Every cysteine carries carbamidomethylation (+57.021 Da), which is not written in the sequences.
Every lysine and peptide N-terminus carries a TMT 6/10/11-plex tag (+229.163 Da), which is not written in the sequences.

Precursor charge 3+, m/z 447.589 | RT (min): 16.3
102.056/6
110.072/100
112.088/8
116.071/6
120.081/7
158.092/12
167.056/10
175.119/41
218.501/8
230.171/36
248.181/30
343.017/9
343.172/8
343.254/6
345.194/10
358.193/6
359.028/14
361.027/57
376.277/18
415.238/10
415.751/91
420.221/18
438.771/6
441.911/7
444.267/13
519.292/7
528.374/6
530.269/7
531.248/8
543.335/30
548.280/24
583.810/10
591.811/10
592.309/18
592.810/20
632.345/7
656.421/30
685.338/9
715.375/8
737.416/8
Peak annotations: y1+ = 175.119, y4+ = 420.221, y5+ = 548.280, y6+ = 685.338, y6++ = 343.172, b1+ = 345.194, b2+ = 444.267, b3+ = 543.335, b4+ = 656.421, y1-NH3+ = 158.092, y5-H2O+ = 530.269, y5-NH3+ = 531.248, parent-NH3+++ = 441.911, imm H = 110.072, imm R-NH3 = 112.088, intact tag = 230.171
Putative peptide: DVVLHQTSGR
Estimated confidence: 99%
Theoretical neutral mass: 1339.7411 Da; Explained intensity: 49%; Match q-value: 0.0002; Observed mass: 1339.745 Da; Residues whose order the peaks leave open: T7-G9

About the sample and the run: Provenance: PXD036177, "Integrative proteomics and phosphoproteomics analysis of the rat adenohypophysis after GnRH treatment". The sample comes from Rattus norvegicus. Sample details: material: adenohypophysis; multiplexed conditions: negative control and GnRH (gonadorelin) treated. Digestion of the proteins employed trypsin. Recorded with HCD fragmentation (instrument: Q Exactive HF).